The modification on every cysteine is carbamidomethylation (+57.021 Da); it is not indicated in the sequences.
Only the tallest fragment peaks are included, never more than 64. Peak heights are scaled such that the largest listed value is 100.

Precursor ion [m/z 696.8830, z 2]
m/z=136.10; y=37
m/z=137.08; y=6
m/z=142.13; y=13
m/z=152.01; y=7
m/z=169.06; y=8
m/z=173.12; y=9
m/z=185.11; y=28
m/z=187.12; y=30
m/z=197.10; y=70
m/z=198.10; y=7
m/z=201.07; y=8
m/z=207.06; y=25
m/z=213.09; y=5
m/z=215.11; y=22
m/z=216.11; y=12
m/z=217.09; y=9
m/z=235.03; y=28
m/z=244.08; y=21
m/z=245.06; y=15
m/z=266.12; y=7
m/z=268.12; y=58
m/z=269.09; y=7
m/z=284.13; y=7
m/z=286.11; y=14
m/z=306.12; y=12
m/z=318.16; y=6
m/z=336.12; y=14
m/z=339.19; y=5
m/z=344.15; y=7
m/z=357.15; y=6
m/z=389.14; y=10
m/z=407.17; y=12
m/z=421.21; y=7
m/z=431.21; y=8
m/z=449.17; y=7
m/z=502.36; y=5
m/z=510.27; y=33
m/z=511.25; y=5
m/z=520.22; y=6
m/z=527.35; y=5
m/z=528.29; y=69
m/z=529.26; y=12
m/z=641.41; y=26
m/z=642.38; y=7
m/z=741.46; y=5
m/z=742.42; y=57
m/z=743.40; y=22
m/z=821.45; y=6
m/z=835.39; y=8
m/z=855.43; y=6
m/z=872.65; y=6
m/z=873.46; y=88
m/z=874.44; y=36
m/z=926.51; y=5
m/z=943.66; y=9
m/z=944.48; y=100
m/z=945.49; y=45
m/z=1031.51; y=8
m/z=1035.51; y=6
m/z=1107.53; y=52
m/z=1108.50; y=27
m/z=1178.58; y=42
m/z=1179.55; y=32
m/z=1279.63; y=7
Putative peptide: LTAYAMTIPFVR(+10)
Conf.: very high, 99%
Other contenders: none in contention
Elemental formula: C59[13C]6H103N11[15N]4O16S
Share of listed intensity explained: 76%
Measured neutral mass: 1391.751 Da
Order taken from the database: P9-F10
Fragment assignments: 136.10 imm Y, 185.11 y1, 187.12 a2, 197.10 b2-H2O, 215.11 b2, 266.12 y2-H2O, 268.12 b3-H2O, 284.13 y2, 286.11 b3, 421.21 a4, 431.21 y3 or b4-H2O, 449.17 b4, 502.36 b5-H2O, 510.27 y4-H2O, 520.22 b5, 528.29 y4, 529.26 y4 isotope, 641.41 y5, 642.38 y5 isotope, 742.42 y6, 743.40 y6 isotope, 855.43 y7-H2O, 873.46 y7, 874.44 y7 isotope, 926.51 y8-H2O, 944.48 y8, 945.49 y8 isotope, 1107.53 y9, 1108.50 y9 isotope, 1178.58 y10, 1179.55 y10 isotope, 1279.63 y11

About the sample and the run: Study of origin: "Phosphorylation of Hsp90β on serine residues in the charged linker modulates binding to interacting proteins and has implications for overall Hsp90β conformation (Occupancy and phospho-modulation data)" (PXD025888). The material is from Homo sapiens. The peptides were measured on Orbitrap Fusion. The fragment scans are low resolution (about ±0.5 m/z).